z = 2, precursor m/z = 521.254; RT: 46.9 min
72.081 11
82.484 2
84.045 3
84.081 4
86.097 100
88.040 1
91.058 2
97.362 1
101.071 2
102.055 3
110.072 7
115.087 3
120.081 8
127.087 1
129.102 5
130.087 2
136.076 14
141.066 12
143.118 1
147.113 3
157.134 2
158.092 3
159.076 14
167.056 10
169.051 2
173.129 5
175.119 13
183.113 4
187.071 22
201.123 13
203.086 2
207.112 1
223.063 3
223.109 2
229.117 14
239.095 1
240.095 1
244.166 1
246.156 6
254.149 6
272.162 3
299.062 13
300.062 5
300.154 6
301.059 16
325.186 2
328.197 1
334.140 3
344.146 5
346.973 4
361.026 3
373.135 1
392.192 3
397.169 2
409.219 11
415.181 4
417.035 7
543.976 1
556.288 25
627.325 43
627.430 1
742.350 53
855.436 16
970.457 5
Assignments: 86.097: immonium L/I | 88.040: immonium D | 120.081: immonium F | 136.076: immonium Y | 158.092: y1-NH3 | 159.076: a2 | 175.119: y1 | 187.071: b2 | 201.123: DL-CO internal | 229.117: DL internal | 246.156: y2 | 272.162: a3 | 300.154: b3 | 334.140: DAF internal | 344.146: DLD internal | 392.192: y3-NH3 | 397.169: b4-H2O | 409.219: y3 | 415.181: b4 | 556.288: y4 | 627.325: y5 | 742.350: y6 | 855.436: y7 | 970.457: y8
Putative IDs:
* ADLDAFYAR: 99%
Theoretical neutral mass: 1040.4927 Da | Explained intensity: 71% | Backbone bonds with an ion: 8 of 8 | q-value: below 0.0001 | Source protein: site-specific DNA-methyltransferase (adenine-specific) (Pden_1525, A1B281) | Residues: 1206-1214 | Precursor neutral mass: 1040.493 Da | Order not fixed by the main ion series: none

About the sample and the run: Sample organism: Paracoccus denitrificans SD1. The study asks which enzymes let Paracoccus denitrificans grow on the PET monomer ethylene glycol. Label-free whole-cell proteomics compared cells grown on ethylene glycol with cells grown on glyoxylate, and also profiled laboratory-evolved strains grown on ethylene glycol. Recorded for this sample: material: cells. Protease: trypsin. Precursors were fragmented using HCD; instrument: Orbitrap Exploris 480.